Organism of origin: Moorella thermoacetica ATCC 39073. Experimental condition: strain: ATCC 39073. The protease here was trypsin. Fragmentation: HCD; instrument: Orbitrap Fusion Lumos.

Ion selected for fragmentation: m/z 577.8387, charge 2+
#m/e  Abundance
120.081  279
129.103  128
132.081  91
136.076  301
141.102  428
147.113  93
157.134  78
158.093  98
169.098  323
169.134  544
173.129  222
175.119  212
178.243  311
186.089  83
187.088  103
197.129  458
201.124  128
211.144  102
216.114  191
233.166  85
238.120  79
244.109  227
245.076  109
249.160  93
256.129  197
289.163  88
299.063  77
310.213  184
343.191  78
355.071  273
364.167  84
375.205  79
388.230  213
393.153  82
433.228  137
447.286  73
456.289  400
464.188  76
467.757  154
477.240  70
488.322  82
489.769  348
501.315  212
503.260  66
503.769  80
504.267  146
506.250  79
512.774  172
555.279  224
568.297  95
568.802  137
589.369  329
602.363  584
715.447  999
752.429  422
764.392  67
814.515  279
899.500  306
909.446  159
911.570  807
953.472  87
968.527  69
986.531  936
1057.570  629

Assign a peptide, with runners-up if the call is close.
* GWPVLTIVGGR: 0.99

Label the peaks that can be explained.
175.119 (y1); 289.163 (y3); 388.230 (y4); 501.315 (y5); 602.363 (y6); 715.447 (y7); 814.515 (y8); 911.570 (y9); 456.289 (y9^2); 244.109 (b2); 158.093 (y1-17); 447.286 (y9-18^2); 216.114 (a2); 310.213 (int. PVL)

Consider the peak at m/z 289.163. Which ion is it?
The m/z 289.163 peak is y3, meaning the last 3 residues (GGR), charge 1+.